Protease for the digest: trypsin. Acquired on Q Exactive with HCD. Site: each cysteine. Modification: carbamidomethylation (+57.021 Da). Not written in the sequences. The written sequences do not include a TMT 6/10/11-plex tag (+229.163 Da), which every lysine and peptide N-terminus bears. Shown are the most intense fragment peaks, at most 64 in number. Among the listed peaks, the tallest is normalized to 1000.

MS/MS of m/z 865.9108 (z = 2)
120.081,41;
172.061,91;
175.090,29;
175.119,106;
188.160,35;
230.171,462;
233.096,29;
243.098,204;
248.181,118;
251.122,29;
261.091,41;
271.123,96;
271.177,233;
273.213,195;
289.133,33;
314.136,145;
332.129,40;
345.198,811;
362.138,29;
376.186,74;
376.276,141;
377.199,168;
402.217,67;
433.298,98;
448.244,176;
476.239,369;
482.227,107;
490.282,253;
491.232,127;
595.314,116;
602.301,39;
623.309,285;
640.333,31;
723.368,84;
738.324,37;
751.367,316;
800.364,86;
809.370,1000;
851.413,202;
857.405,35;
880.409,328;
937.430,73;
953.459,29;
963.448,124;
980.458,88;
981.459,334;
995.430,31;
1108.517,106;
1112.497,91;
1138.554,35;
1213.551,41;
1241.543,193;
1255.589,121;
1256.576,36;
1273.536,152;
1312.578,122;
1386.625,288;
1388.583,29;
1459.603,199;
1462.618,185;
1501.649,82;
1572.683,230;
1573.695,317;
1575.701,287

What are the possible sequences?
DMFQETMEAMRI (0.99)

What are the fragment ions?
120.081 F immonium
230.171 cleaved tag
233.096 internal TM
261.091 internal ME
271.177 y2-NH3+
332.129 internal MEA
345.198 b1+
362.138 internal ETM
402.217 y3-NH3+
448.244 a2+
476.239 b2+
490.282 y4+
595.314 a3+
602.301 y5-NH3+
623.309 b3+
723.368 a4+
751.367 b4+
800.364 b11++
851.413 y7+
857.405 parent-NH3++
880.409 b5+
953.459 a6+
963.448 b6-H2O+
980.458 y8+
981.459 b6+
1108.517 y9+
1112.497 b7+
1213.551 a8+
1241.543 b8+
1255.589 y10+
1312.578 b9+
1386.625 y11+

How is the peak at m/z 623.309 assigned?
That peak, m/z 623.309, is b3+: the first 3 residues (DMF), charge 1+.